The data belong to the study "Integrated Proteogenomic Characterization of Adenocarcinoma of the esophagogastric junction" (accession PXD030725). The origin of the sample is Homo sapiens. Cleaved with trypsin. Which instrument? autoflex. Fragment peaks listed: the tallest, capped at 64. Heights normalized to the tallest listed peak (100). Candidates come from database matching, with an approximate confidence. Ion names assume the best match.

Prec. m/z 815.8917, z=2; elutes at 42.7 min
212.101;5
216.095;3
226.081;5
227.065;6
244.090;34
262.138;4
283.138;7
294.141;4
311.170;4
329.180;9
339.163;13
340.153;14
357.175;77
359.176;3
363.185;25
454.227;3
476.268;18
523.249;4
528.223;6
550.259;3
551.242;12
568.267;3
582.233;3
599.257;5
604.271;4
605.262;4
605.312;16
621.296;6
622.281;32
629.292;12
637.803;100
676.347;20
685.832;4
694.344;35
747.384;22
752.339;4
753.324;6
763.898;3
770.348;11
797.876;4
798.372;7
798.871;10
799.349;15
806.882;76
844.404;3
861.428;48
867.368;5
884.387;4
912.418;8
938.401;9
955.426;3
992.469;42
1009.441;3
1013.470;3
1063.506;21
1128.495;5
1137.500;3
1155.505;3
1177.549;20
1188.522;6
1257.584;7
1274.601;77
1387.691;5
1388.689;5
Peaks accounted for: 262.138 [y2 +DK]; 363.185 [y3 +T]; 476.268 [y4 +I]; 605.312 [y5 +E]; 676.347 [y6 +A]; 747.384 [y7 +A]; 861.428 [y8 +N]; 992.469 [y9 +M]; 1063.506 [y10 +A]; 1177.549 [y11 +N]; 1274.601 [y12 +P]; 637.803 [y12++]; 1387.691 [y13 +L]; 694.344 [y13++]; 244.090 [b2 +QD]; 357.175 [b3 +L]; 454.227 [b4 +P]; 568.267 [b5 +N]; 770.348 [b7 +AM]; 884.387 [b8 +N]; 955.426 [b9 +A]; 1155.505 [b11 +AE]; 844.404 [y8-NH3]; 523.249 [y10-H2O++]; 1257.584 [y12-NH3]; 629.292 [y12-NH3++]; 685.832 [y13-NH3++]; 226.081 [b2-H2O]; 227.065 [b2-NH3]; 339.163 [b3-H2O]; 340.153 [b3-NH3]; 550.259 [b5-H2O]; 551.242 [b5-NH3]; 621.296 [b6-H2O]; 622.281 [b6-NH3]; 752.339 [b7-H2O]; 753.324 [b7-NH3]; 867.368 [b8-NH3]; 938.401 [b9-NH3]; 1009.441 [b10-NH3]; 1137.500 [b11-H2O]; 216.095 [a2]; 329.180 [a3]; 806.882 [precursor-H2O++]; 212.101 [int. PN]; 283.138 [int. PNA]; 528.223 [int. PNAMN]; 599.257 [int. PNAMNA]; 1388.689 [y13 isotope]
Proposed sequence: QDLPNAMNAAEITDK
Estimated confidence: 99%
PTMs: none; Formula: C67H111N19O26S; Monoisotopic mass: 1629.7668 Da; Intensity explained: 91%; Cleavages seen: 12 of 14; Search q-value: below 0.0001